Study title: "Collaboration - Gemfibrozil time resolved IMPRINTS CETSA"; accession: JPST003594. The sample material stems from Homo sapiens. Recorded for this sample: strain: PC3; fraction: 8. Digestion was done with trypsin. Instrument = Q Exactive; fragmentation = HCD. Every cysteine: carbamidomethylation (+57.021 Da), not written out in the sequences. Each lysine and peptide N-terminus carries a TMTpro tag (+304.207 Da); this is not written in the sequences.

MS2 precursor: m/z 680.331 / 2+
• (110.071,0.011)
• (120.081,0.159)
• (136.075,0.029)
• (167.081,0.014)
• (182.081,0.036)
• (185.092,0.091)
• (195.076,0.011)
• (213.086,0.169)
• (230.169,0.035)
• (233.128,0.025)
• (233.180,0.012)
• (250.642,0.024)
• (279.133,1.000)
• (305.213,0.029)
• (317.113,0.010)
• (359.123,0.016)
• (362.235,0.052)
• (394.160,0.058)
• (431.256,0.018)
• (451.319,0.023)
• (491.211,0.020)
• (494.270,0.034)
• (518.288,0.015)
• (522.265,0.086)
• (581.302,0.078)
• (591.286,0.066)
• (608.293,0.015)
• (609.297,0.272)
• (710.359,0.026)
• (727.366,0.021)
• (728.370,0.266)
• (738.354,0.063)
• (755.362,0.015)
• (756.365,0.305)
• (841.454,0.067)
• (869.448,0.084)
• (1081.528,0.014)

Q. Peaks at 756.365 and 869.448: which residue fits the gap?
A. The residue mass of leucine or isoleucine (L/I) is 113.084, which matches the gap of 113.083.

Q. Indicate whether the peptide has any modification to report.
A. None.

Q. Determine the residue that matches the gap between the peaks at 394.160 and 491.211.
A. Gap of 97.051 observed, consistent with residue mass 97.053 for proline (P).

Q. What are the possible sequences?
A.
1. GCSFLPDPY, confident

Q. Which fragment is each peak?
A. y1 +Y at 182.081, y2 +P at 279.133, y3 +D at 394.160, y4 +P at 491.211, b1 +G at 362.235, b2 +C at 522.265, b3 +S at 609.297, b4 +F at 756.365, b5 +L at 869.448, b7 +PD at 1081.528, b3-H2O at 591.286, b4-H2O at 738.354, a2 at 494.270, a3 at 581.302, a4 at 728.370, a5 at 841.454, int(PD-CO) at 185.092, int(PD) at 213.086, imm(F) at 120.081, imm(Y) at 136.075, tag ion at 305.213

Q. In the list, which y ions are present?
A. y1, y2, y3 and y4.

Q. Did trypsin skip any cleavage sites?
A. None.